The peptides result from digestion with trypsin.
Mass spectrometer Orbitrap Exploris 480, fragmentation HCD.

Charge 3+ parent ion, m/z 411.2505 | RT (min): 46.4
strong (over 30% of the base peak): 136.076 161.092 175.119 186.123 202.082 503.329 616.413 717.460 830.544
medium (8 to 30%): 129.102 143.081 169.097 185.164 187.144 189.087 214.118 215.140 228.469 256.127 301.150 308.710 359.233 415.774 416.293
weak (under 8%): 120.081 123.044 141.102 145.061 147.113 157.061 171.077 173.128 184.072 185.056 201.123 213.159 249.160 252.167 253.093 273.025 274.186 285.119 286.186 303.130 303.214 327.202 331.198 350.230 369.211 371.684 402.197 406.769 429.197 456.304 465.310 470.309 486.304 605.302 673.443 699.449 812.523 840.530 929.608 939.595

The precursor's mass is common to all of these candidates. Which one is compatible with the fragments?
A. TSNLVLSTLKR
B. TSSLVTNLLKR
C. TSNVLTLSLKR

C, namely TSNVLTLSLKR.

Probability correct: 99%
Fragment assignments: {"y6": 717.46, "y7": 830.54, "y4": 503.33, "internal NV-CO": 186.12, "a2": 161.09, "y5": 616.41, "internal SN": 202.08, "y1": 175.12, "internal NV": 214.12, "b2": 189.09, "y6++": 359.23, "y7++": 415.77, "internal LT-CO": 187.14, "internal SNV": 301.15, "y3": 416.29, "internal VL-CO": 185.16, "internal LT": 215.14, "y5++": 308.71, "y2": 303.21, "y4++": 252.17, "y8++": 465.31, "y7-H2O++": 406.77, "b3": 303.13, "internal LS-CO": 173.13, "y8": 929.61, "internal VL": 213.16, "y6-H2O": 699.45, "b2-H2O": 171.08, "b4": 402.20, "b3-H2O": 285.12, "internal NVL": 327.20, "y6-H2O++": 350.23, "y4-NH3": 486.30, "y8-H2O++": 456.30, "internal LS": 201.12, "y2-NH3": 286.19, "internal SN-H2O": 184.07}